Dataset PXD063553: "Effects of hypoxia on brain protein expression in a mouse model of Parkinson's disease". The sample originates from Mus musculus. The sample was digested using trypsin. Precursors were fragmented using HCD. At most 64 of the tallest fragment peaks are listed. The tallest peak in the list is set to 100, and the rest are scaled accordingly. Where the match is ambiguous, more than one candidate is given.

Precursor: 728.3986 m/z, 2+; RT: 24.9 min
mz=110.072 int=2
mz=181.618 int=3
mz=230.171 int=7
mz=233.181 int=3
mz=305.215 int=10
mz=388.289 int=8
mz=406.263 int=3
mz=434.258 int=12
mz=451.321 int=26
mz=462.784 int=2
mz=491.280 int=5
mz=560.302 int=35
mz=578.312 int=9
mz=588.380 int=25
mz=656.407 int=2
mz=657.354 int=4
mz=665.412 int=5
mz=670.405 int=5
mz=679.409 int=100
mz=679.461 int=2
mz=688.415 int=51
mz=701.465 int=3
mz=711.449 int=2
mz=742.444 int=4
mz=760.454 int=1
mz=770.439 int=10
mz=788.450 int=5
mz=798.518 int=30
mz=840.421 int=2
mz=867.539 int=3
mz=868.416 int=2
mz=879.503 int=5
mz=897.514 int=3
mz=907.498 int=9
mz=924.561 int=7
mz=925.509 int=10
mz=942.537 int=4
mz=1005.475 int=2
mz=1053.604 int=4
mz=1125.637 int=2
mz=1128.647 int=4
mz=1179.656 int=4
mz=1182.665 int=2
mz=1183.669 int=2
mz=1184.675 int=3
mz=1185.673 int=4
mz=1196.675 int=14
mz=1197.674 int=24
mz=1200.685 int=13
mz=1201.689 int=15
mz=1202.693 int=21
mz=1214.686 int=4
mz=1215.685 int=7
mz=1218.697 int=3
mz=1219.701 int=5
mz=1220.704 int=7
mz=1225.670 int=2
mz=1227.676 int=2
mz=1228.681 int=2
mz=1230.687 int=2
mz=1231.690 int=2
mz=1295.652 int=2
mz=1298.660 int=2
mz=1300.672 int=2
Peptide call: (tmtpro)-EGS(ph)PLHK(tmtpro)
ID confidence: high
PTMs: a TMTpro tag on the N-terminus, phosphorylation on S3 and a TMTpro tag on K7 | Elemental formula: C49[13C]14H105N12[15N]4O20P | Theoretical neutral mass: 1454.7780 Da | Backbone bonds with an ion: 6 of 6 | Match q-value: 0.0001
Marked peaks:
m/z 110.072: Imm-H
m/z 305.215: whole tag
m/z 406.263: a(1)
m/z 434.258: b(1)
m/z 451.321: y(1)
m/z 462.784: y(6)-H3PO4 2+
m/z 491.280: b(2)
m/z 560.302: b(3)-H3PO4
m/z 588.380: y(2)
m/z 657.354: b(4)-H3PO4
m/z 679.409: precursor-H3PO4 2+
m/z 701.465: y(3)
m/z 770.439: b(5)-H3PO4
m/z 798.518: y(4)
m/z 840.421: a(5)
m/z 867.539: y(5)-H3PO4
m/z 868.416: b(5)
m/z 907.498: b(6)-H3PO4
m/z 924.561: y(6)-H3PO4
m/z 1005.475: b(6)